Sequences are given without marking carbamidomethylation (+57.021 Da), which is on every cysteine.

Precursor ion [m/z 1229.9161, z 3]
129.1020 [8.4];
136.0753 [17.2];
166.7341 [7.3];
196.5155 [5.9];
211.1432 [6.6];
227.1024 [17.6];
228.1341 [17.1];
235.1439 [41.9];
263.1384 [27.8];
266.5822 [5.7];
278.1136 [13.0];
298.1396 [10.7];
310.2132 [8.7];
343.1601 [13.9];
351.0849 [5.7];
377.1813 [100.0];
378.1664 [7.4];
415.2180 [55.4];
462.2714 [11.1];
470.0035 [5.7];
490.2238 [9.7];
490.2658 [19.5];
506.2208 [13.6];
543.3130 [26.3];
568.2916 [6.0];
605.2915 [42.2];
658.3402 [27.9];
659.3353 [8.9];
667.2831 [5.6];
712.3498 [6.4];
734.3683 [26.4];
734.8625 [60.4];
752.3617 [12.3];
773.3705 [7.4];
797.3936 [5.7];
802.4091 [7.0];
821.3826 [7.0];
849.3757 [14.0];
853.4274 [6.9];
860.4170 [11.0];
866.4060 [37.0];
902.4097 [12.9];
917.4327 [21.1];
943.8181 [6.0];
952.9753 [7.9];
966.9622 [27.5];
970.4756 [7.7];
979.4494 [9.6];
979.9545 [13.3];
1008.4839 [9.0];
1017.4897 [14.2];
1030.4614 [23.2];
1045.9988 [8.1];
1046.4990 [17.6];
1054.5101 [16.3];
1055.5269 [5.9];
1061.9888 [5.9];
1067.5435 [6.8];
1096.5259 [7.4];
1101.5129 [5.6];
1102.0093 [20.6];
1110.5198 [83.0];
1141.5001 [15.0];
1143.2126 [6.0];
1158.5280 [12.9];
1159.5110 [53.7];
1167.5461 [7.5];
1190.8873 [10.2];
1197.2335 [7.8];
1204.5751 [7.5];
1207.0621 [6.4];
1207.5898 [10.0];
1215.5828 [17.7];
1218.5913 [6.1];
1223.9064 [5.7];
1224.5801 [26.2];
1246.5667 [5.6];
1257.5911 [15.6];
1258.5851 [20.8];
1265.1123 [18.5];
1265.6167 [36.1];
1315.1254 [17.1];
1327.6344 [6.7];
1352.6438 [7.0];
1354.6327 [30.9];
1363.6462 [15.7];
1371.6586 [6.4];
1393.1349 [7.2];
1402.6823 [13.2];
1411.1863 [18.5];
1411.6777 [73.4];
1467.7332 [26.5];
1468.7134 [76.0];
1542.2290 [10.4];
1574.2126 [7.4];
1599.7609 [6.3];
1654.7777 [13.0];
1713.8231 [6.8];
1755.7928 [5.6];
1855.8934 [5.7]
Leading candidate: VYNLDFNPPHVHGIDDVTGEPLVQ(deam)QEDDKPEAV
Est. probability: 0.90
Runners-up: VYNLDFNPPHVHGIDDVTGEPLVQQ(deam)EDDKPEAV 0.05
These differ only in where the modification sits.
Mods: deamidation on Q24
Mass error: -3.0 ppm
Matched intensity: 72%
Organism: Homo sapiens
Neutral mass: 3686.726 Da
Residues the ladder does not order: V1-Y2, P8-I14, P30-V33
Fragment ions (top candidate): 415.2180 y4; 543.3130 y5; 658.3402 y6; 773.3705 y7; 902.4097 y8; 1030.4614 y9; 1159.5110 y10; 1258.5851 y11; 1371.6586 y12; 1468.7134 y13; 734.8625 y13²⁺; 1654.7777 y15; 1411.6777 y26²⁺; 1542.2290 y28²⁺; 263.1384 b2; 377.1813 b3; 490.2658 b4; 605.2915 b5; 752.3617 b6; 866.4060 b7; 802.4091 b14²⁺; 917.4327 b16²⁺; 966.9622 b17²⁺; 1017.4897 b18²⁺; 1045.9988 b19²⁺; 1110.5198 b20²⁺; 1215.5828 b22²⁺; 1265.1123 b23²⁺; 1141.5001 y10-H2O; 1354.6327 y12-NH3; 1402.6823 y26-H2O²⁺; 849.3757 b7-NH3; 1008.4839 b18-H2O²⁺; 1101.5129 b20-H2O²⁺; 1102.0093 b20-NH3²⁺; 235.1439 a2; 462.2714 a4; 1223.9064 precursor-H2O³⁺; 211.1432 internal-PL; 227.1024 internal-EP; 228.1341 internal-NL; 278.1136 internal-YN; 298.1396 internal-PEA; 310.2132 internal-PLV; 343.1601 internal-NLD; 506.2208 internal-YNLD; 136.0753 Imm-Y; 1046.4990 b19²⁺+i; 1265.6167 b23²⁺+i

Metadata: The origin of the sample is Homo sapiens. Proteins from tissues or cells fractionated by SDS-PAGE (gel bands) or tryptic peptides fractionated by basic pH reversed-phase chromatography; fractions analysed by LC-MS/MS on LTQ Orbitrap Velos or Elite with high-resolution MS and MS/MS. Recorded for this sample: clinical group: histologically normal; time: adult; material: liver; extract: basic reversed-phase peptide fractionation; method: basic reversed-phase fractionation, LTQ Orbitrap Velos; fraction: 11. Fragmented using HCD.